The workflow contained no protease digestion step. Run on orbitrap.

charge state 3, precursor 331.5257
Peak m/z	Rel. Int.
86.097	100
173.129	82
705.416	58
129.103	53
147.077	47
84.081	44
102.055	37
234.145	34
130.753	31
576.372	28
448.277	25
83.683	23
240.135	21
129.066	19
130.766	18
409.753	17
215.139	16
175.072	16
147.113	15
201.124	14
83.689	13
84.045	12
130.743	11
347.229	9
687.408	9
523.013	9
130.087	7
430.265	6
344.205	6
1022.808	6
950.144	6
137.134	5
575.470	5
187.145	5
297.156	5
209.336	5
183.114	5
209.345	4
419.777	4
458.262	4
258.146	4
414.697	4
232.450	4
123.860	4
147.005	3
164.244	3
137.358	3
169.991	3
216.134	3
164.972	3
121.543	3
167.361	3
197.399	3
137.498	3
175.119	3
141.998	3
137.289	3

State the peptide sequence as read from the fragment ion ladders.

The precursor is at m/z 331.5257, its charge is 3+, and its neutral mass is 991.555 Da.

y series, C-terminal end first, starting from the mass of water plus a proton (19.018):
y1 147.113: +128.095 = K
y2 234.145: +87.032 = S
y3 347.229: +113.084 = L/I
y4 448.277: +101.048 = T
y5 576.372: +128.095 = K
y6 705.416: +129.044 = E
Step from the last y ion to MH+: 287.15 = a gap consistent with M + R, or T + W

Result: <gap 287.15>EKTLSK, incomplete where a mass is shown. L is written for L/I.

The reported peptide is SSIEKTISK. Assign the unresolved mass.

The gap of 287.15 is SSI, calculated 287.148.
Whole peptide: calculated 991.555 Da, measured 991.555.

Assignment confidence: almost certain
Peaks accounted for:
147.113	y1
234.145	y2
347.229	y3
448.277	y4
576.372	y5
705.416	y6
409.753	y7++
175.072	b2
129.103	y1-H2O
130.087	y1-NH3
216.134	y2-H2O
430.265	y4-H2O
687.408	y6-H2O
344.205	y6-H2O++
147.077	a2
173.129	int(SI-CO)
183.114	int(SI-H2O)
187.145	int(TI-CO)
201.124	int(SI)
215.139	int(TI)
240.135	int(EK-H2O)
258.146	int(EK)
458.262	int(SIEK)
84.045	immonium E-H2O
84.081	immonium K-NH3
86.097	immonium L/I
102.055	immonium E